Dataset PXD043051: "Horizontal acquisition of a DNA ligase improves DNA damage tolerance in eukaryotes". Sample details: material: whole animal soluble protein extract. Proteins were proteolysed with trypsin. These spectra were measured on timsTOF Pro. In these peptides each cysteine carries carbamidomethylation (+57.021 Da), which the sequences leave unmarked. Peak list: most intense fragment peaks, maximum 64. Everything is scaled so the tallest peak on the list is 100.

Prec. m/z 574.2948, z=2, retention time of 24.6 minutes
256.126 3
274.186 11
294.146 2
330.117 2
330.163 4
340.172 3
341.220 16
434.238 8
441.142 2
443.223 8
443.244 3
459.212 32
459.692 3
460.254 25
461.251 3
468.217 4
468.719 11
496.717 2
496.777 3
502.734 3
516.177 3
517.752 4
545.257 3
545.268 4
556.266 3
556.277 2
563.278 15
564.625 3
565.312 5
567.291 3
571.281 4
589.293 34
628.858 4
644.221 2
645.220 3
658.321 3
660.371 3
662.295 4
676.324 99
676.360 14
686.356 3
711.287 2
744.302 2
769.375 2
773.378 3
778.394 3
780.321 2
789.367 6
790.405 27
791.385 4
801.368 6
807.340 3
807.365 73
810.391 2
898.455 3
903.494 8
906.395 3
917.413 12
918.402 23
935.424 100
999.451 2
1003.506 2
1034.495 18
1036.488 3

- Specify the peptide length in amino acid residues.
  10 amino acid residues.

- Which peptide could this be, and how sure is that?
  IVQMSEGEVR
Assignment confidence: confident, 99%
Other contenders: none found

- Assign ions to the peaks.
  y2+ = 274.186 | b3+ = 341.220 | y4-NH3+ = 443.223 | y8-H2O++ = 459.212 | y4+ = 460.254 | y8++ = 468.217 | y9++ = 517.752 | y5-H2O+ = 571.281 | y5+ = 589.293 | y6-H2O+ = 658.321 | y6+ = 676.324 | y7-H2O+ = 789.367 | y7+ = 807.365 | y8-H2O+ = 917.413 | y8-NH3+ = 918.402 | y8+ = 935.424 | y9+ = 1034.495

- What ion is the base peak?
  At m/z 935.424 the ion is y8+, which denotes the last 8 residues (QMSEGEVR), charge 1+.

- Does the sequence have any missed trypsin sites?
  It has none.

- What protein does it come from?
  Serine/threonine-protein phosphatase (EDS130_LOCUS8809, A0A814BG99, Adineta ricciae), residues 27 to 36; the same sequence is also encoded elsewhere (other genes: 1).